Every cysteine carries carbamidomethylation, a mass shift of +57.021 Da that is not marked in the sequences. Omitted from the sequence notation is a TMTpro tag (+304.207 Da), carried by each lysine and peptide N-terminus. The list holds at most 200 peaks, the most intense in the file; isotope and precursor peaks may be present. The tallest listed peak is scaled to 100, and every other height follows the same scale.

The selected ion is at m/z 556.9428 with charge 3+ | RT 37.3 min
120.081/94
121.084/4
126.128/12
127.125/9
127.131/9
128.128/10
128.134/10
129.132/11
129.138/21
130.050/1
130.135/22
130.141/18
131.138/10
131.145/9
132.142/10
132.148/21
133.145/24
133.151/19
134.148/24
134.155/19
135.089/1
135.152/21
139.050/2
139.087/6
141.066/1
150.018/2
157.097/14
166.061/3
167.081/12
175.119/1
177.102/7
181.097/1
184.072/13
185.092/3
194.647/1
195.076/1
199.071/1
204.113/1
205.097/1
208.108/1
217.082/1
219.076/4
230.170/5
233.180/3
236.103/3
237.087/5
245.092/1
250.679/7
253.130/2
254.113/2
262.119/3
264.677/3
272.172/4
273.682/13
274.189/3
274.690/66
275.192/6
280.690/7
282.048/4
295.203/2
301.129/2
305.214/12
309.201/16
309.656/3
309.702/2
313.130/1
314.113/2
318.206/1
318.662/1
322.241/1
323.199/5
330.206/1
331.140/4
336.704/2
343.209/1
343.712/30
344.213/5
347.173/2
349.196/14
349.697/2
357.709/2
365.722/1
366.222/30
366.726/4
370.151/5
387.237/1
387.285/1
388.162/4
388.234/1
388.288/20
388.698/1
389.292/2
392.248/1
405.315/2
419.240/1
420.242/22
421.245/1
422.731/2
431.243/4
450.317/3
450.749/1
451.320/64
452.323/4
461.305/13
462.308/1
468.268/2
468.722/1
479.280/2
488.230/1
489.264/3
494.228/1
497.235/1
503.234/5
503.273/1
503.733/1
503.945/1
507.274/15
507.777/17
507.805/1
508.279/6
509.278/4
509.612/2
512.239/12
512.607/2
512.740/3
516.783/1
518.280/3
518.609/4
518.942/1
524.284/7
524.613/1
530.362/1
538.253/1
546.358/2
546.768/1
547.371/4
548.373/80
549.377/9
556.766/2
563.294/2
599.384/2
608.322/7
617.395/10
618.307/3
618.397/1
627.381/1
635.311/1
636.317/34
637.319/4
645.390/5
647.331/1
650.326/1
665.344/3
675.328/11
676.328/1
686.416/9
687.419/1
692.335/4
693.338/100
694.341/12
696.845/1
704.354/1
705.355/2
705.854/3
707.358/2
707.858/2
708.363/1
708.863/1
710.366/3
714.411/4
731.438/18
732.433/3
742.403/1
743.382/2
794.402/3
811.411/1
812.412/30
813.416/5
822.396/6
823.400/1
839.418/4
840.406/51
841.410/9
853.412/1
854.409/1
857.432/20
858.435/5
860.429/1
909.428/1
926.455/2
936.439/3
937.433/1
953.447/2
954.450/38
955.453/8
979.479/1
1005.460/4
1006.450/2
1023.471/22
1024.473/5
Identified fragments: 451.320 -> y1 +K | 548.373 -> y2 +P | 274.690 -> y2(2+) | 420.242 -> b1 +D | 507.274 -> b2 +S | 636.317 -> b3 +E | 693.338 -> b4 +G | 840.406 -> b5 +F | 954.450 -> b6 +N | 530.362 -> y2-H2O | 617.395 -> y3-H3PO4 | 309.201 -> y3-H3PO4(2+) | 731.438 -> y4-H3PO4 | 811.411 -> y4-H2O | 366.222 -> y4-H3PO4(2+) | 468.268 -> y6-H3PO4(2+) | 489.264 -> b2-H2O | 618.307 -> b3-H2O | 675.328 -> b4-H2O | 822.396 -> b5-H2O | 936.439 -> b6-H2O | 1023.471 -> b7-H3PO4 | 392.248 -> a1 | 479.280 -> a2 | 608.322 -> a3 | 665.344 -> a4 | 812.412 -> a5 | 926.455 -> a6 | 524.284 -> precursor-H3PO4(3+) | 177.102 -> internal GF-CO | 199.071 -> internal SE-H2O | 205.097 -> internal GF | 217.082 -> internal SE | 262.119 -> internal FN | 282.048 -> internal NS[+79.9663] | 120.081 -> immonium F | 305.214 -> intact tag | 126.128 -> reporter ion | 127.125 -> reporter ion | 127.131 -> reporter ion | 128.128 -> reporter ion | 128.134 -> reporter ion | 129.132 -> reporter ion | 129.138 -> reporter ion | 130.135 -> reporter ion | 130.141 -> reporter ion | 131.138 -> reporter ion | 131.145 -> reporter ion | 132.142 -> reporter ion | 132.148 -> reporter ion | 133.145 -> reporter ion | 133.151 -> reporter ion | 134.148 -> reporter ion | 134.155 -> reporter ion | 135.152 -> reporter ion | 121.084 -> immonium F M+1 | 275.192 -> y2(2+) M+1 | 309.702 -> y3-H3PO4(2+) M+1 | 366.726 -> y4-H3PO4(2+) M+1 | 421.245 -> b1 M+1 | 452.323 -> y1 M+1 | 508.279 -> b2 M+1 | 524.613 -> precursor-H3PO4(3+) M+1 | 549.377 -> y2 M+1 | 618.397 -> y3-H3PO4 M+1 | 637.319 -> b3 M+1 | 676.328 -> b4-H2O M+1 | 694.341 -> b4 M+1 | 813.416 -> a5 M+1 | 823.400 -> b5-H2O M+1 | 841.410 -> b5 M+1 | 955.453 -> b6 M+1 | 1024.473 -> b7-H3PO4 M+1
Sequences that fit:
1. DSEGFNS[+79.9663]PK | near certain
Chemical formula: C57[13C]14H112N13[15N]4O26P | Calculated monoisotopic mass: 1667.8053 Da | Share of listed intensity explained: 72% | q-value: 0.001 | Source protein: Centriolar coiled-coil protein of 110 kDa (CCP110, O43303) | Position in protein: 164-172 | Organism: Homo sapiens | Order not shown by the fragments: none

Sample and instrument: Species sampled: Homo sapiens. Sample details: run type: fraction series; extract: Fe-NTA phosphopeptide enrichment; fraction: 11. Digested with trypsin. Instrument = Orbitrap Ascend; fragmentation = HCD.